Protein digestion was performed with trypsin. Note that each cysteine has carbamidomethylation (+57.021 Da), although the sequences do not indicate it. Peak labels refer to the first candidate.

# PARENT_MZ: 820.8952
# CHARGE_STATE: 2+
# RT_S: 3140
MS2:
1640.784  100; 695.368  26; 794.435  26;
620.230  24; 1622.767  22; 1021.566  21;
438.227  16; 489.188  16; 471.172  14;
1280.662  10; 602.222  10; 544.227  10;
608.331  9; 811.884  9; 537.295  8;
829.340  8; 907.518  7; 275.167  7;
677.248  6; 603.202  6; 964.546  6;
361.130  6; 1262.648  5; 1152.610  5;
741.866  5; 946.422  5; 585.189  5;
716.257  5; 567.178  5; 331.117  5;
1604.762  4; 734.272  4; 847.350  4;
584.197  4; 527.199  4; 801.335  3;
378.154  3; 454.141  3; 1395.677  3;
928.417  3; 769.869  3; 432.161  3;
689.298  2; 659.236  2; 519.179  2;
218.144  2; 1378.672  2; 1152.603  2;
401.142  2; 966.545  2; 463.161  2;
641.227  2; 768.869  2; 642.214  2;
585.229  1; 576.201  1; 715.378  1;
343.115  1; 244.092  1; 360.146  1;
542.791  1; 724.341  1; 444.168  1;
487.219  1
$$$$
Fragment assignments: 218.144: y2 +AK, 275.167: y3 +G, 438.227: y4 +Y, 537.295: y5 +V, 608.331: y6 +A, 695.368: y7 +S, 794.435: y8 +V, 907.518: y9 +I, 964.546: y10 +G, 1021.566: y11 +G, 1152.610: y12 +M, 1280.662: y13 +Q, 1395.677: y14 +D, 741.866: y15 2+ +S, 361.130: b4, 489.188: b5 +Q, 620.230: b6 +M, 677.248: b7 +G, 734.272: b8 +G, 847.350: b9 +I, 946.422: b10 +V, 1262.648: y13-H2O, 1378.672: y14-NH3, 471.172: b5-H2O, 602.222: b6-H2O, 603.202: b6-NH3, 659.236: b7-H2O, 716.257: b8-H2O, 829.340: b9-H2O, 928.417: b10-H2O, 811.884: parent-H2O 2+, 1640.784: parent, 244.092: internal DQ
Sequence: GTSDQMGGIVSAVYGAK
Confidence: high
Molecular formula: C69H113N19O25S
Cleavages seen: 14 of 16
Order not shown by the fragments: G1-T2, A16-K17